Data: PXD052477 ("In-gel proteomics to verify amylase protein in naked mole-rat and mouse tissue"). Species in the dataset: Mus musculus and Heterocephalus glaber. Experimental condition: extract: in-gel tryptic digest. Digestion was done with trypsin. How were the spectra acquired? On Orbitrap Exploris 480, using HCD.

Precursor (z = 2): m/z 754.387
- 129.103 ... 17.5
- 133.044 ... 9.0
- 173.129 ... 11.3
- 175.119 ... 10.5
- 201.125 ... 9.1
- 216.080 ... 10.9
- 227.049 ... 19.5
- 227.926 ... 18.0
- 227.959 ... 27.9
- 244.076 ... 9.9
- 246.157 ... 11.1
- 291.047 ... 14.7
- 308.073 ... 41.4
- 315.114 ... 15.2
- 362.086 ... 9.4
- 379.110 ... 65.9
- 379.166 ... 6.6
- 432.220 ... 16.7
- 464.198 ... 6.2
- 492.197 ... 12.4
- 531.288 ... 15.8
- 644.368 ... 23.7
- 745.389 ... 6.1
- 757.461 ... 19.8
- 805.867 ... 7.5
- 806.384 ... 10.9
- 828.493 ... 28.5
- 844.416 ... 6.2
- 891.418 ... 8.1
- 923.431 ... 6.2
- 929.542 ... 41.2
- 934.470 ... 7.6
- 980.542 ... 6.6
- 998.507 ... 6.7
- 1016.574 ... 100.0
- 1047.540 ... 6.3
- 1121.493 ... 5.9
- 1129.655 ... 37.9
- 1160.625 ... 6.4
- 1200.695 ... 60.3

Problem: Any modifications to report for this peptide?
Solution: Yes - carbamidomethylation on C1 and oxidation on M2.

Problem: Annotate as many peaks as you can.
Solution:
  175.12 y1 +R
  246.16 y2 +A
  432.22 y4 +GE
  531.29 y5 +V
  644.37 y6 +L
  757.46 y7 +I
  828.49 y8 +A
  929.54 y9 +T
  1016.57 y10 +S
  1129.66 y11 +L
  1200.70 y12 +A
  308.07 b2 +C(+57.02)M(+15.99)
  379.11 b3 +A
  492.20 b4 +L
  244.08 b2-64
  315.11 b3-64
  133.04 a1
  464.20 a4
  173.13 int(LS-28)
  201.13 int(LS)

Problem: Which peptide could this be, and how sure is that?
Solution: C(+57.02)M(+15.99)ALSTAILVGEAR - confident, 99%